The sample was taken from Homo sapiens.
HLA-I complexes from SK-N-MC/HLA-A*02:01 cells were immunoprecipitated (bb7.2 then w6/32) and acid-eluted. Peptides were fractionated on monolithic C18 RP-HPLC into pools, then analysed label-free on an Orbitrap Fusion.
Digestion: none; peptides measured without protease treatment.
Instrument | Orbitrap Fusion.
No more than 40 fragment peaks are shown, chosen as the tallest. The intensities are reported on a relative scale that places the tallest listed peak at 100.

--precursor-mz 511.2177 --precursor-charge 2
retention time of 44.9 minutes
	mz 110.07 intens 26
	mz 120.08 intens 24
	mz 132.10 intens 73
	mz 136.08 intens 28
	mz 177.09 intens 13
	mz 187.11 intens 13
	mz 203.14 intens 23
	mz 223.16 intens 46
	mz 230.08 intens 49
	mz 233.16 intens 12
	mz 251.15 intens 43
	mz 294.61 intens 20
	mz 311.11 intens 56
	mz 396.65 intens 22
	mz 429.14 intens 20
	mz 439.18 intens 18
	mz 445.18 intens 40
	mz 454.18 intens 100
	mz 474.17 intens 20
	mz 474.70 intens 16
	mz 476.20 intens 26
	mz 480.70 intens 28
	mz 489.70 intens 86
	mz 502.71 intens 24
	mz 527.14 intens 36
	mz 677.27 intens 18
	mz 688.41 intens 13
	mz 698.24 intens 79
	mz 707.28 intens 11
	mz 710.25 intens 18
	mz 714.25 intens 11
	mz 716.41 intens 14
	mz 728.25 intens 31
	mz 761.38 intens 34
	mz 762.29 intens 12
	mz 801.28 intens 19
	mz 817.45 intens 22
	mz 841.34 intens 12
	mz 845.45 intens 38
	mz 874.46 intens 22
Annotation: y1 +L at 132.10, y2 +A at 203.14, b2 +YM(ox) at 311.11, b3 +Y at 474.17, b7-H2O at 714.25, b8-H2O at 801.28, prec-NH3++ at 502.71, imm(Y) at 136.08
Proposed peptide: YM(ox)YSGGGSAL
ID confidence: highly likely
Modifications: oxidation on M2
Chemical formula: C44H64N10O16S
Theoretical neutral mass: 1020.4222 Da
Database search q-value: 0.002
Protein: Polypeptide N-acetylgalactosaminyltransferase 2 (GALNT2, Q10471)
Species: Homo sapiens
Stretches of unproven order: Y1-M2, S4-S8